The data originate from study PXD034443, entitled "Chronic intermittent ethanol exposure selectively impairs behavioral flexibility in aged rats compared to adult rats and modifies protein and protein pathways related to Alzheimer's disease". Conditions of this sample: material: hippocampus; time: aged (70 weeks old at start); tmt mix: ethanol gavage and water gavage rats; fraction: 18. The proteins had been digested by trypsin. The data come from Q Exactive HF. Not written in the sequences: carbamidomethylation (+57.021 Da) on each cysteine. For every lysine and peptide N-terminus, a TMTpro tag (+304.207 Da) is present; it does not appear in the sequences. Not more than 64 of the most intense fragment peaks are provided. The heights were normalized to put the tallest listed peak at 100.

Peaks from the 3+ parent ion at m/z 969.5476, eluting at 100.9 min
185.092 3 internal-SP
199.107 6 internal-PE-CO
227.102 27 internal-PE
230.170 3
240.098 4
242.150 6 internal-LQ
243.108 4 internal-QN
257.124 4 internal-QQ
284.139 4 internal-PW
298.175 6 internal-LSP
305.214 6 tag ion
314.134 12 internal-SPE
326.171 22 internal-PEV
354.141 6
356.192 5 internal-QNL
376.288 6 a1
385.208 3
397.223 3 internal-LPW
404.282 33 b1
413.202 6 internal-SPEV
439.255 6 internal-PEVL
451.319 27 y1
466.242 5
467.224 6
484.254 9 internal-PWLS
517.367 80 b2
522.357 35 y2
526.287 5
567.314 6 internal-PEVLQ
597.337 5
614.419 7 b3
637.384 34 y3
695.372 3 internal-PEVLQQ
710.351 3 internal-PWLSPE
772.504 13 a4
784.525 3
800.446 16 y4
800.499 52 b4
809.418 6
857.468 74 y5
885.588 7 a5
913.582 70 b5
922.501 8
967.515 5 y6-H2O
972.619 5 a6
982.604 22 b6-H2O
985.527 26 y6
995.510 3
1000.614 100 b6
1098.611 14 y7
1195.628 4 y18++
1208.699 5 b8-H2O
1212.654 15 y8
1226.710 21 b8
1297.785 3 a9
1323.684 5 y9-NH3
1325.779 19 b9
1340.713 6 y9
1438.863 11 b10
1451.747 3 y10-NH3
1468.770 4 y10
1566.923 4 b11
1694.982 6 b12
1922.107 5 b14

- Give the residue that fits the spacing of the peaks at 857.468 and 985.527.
  The spacing comes out at 128.059. That corresponds to glutamine (Q), residue mass 128.059.

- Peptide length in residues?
  It contains 20 residues.

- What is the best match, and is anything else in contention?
  VLPWLSPEVLQQNLQGYDAK [99%]

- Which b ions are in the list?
  b1, b2, b3, b4, b5, b6, b8, b9, b10, b11, b12 and b14.

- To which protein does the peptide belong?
  STE20-related kinase adapter protein alpha (Strada, Q7TNZ6), residues 202 to 221.

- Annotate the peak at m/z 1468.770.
  The ion y10 accounts for m/z 1468.770: the last 10 residues (QQNLQGYDAK), charge 1+.

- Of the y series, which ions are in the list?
  y1, y2, y3, y4, y5, y6, y7, y8, y9, y10 and y18.